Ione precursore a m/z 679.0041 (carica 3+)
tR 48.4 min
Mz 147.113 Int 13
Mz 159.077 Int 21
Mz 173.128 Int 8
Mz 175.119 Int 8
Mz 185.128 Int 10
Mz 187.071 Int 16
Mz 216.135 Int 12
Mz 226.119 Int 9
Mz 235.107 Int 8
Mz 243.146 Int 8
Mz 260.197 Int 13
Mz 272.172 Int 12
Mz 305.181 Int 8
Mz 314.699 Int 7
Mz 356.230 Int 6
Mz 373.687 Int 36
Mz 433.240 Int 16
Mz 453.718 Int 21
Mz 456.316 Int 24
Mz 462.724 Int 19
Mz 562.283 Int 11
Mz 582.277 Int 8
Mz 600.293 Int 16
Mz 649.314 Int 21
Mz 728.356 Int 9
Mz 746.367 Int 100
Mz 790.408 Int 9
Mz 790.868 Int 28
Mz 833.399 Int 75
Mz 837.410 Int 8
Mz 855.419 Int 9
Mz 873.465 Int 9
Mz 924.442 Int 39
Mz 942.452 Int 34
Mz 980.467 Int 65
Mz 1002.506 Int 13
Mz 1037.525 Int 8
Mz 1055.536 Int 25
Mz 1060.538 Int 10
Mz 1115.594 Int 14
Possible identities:
* DASKPTPGTSLFSPSEGAASK	almost certain
Mods: none; Theoretical neutral mass: 2033.9906 Da; Intensity explained: 72%; Bond coverage: 12 of 20; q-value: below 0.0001; Observed mass: 2033.990 Da
Identified fragments: 147.113 is y1, 159.077 is a2, 187.071 is b2, 216.135 is y2-H2O, 235.107 is internal-FS, 305.181 is y3, 373.687 is y8 2+, 433.240 is y5, 462.724 is b10-H2O 2+, 562.283 is y6, 600.293 is b6, 649.314 is y7, 728.356 is y8-H2O, 746.367 is y8, 833.399 is y9, 837.410 is b9-H2O, 855.419 is b9, 924.442 is b10-H2O, 942.452 is b10, 980.467 is y10, 1037.525 is b11-H2O, 1055.536 is b11

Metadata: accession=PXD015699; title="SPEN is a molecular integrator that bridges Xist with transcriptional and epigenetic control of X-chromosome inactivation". This one is from Mus musculus. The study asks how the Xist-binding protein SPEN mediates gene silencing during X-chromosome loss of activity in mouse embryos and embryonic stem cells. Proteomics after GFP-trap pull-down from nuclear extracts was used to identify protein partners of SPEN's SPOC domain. Protease for the digest: trypsin. Fragment spectra were generated by HCD and measured on Q Exactive HF-X.